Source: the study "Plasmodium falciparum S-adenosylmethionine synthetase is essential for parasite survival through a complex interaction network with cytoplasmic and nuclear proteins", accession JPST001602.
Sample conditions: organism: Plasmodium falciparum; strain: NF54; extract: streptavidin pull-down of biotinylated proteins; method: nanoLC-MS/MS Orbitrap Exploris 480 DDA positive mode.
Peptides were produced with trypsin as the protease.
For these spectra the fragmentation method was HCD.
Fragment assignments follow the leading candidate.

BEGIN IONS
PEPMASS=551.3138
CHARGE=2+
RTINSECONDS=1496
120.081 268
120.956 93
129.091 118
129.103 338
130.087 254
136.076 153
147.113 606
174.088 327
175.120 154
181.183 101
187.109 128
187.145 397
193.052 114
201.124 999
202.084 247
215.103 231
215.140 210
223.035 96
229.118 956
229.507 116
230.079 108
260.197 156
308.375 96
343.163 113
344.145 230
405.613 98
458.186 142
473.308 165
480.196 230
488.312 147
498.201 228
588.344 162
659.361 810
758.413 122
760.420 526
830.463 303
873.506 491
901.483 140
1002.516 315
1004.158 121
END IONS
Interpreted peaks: 147.113 = y1, 260.197 = y2, 473.308 = y5, 760.420 = y8, 873.506 = y9, 229.118 = b2, 129.103 = y1-H2O, 130.087 = y1-NH3, 201.124 = a2, 187.145 = internal LT-CO, 215.140 = internal LT, 230.079 = internal DGG
Putative IDs: {"VELTADGGVIK": 0.99}
PTMs: none
Chemical formula: C48H84N12O17
Bond coverage: 5 of 10
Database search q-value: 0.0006